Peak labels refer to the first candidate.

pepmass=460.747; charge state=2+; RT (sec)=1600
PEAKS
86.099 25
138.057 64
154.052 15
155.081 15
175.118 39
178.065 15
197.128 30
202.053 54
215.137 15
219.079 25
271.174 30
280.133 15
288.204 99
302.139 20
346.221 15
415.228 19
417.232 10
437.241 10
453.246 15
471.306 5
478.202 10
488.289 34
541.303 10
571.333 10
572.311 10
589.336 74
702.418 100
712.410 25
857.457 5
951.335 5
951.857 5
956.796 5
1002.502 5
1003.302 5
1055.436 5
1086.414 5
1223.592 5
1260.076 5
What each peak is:
  175.12 y1 +R
  288.20 y2 +I
  417.23 y3 +E
  488.29 y4 +A
  589.34 y5 +T
  702.42 y6 +I
  219.08 b2 +AM[Oxidation]
  271.17 y2-NH3
  571.33 y5-H2O
  572.31 y5-NH3
  155.08 b2-CH4SO
  197.13 IT-H2O internal
  215.14 IT internal
  302.14 TAE internal
  86.10 imm(L/I)
Match: AM[Oxidation]ITAEIR
Reliability: secure, 99%
Formula: C38H69N11O13S
Monoisotopic mass: 919.4797 Da
Share of listed intensity explained: 63%
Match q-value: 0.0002
Neutral mass: 919.479 Da
Residues the ladder does not order: A1-M2

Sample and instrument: Phosphoproteomic-style LC-MS/MS runs of what is probably Klebsiella pneumoniae, with peptides enriched by hydroxy acid-modified metal oxide chromatography (HAMMOC). Runs include enriched samples, a precipitate fraction and a magA-labelled sample set, each in duplicate. The peptides result from digestion with trypsin.